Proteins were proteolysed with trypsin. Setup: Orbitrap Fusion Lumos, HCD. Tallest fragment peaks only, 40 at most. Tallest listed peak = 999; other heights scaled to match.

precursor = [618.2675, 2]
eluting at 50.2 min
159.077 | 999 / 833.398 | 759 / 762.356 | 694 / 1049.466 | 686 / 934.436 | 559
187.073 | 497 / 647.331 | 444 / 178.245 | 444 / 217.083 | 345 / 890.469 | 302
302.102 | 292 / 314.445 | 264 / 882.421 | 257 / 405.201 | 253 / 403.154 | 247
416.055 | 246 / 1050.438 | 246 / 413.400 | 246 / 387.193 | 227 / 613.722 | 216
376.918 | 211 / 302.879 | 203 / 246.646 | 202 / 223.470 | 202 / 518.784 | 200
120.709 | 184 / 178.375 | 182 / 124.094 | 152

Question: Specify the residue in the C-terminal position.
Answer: K, lysine.

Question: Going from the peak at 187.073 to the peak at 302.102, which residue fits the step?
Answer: Spacing 115.029 -> aspartate (D), residue mass 115.027.

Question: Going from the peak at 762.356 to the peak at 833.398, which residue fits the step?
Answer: The observed gap, 71.042, agrees with the residue mass of alanine (A), 71.037.

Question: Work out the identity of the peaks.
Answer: y3 405.201, y5 647.331, y6 762.356, y7 833.398, y8 934.436, y9 1049.466, b2 187.073, b3 302.102, b4 403.154, y3-18 387.193, a2 159.077, int DT 217.083

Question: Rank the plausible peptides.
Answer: DADTADLEEEK
Confidence: 0.99

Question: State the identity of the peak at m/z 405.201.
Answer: Peak at m/z 405.201, assigned y3: the last 3 residues (EEK), charge 1+.